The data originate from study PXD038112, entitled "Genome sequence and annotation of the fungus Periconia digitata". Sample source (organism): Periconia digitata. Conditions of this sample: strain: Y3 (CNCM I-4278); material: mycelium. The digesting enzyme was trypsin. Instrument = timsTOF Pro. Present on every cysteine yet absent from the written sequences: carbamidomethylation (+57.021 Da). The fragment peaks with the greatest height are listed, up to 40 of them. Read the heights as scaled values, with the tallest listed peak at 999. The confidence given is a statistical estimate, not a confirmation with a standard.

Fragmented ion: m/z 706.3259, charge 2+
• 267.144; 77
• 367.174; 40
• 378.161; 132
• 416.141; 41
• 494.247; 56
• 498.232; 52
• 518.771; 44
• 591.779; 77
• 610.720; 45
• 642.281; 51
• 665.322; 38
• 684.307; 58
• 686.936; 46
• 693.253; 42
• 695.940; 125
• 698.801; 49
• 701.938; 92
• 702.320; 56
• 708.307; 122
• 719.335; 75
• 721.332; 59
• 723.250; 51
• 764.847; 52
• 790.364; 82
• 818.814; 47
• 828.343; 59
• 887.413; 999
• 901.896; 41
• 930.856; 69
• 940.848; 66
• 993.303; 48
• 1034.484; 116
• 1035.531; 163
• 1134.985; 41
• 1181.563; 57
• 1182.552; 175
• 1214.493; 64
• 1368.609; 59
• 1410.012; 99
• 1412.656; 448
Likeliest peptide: TEFFPAQSEAER
Reliability: strong, 90%
Elemental formula: C62H90N16O22 | Matched intensity: 36% | Bond coverage: 5 of 11 | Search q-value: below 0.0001 | Protein's organism: Periconia digitata | Neutral mass: 1410.637 Da
Peak labels: 378.161: b3, 719.335: y6, 790.364: y7, 887.413: y8, 1034.484: y9, 1181.563: y10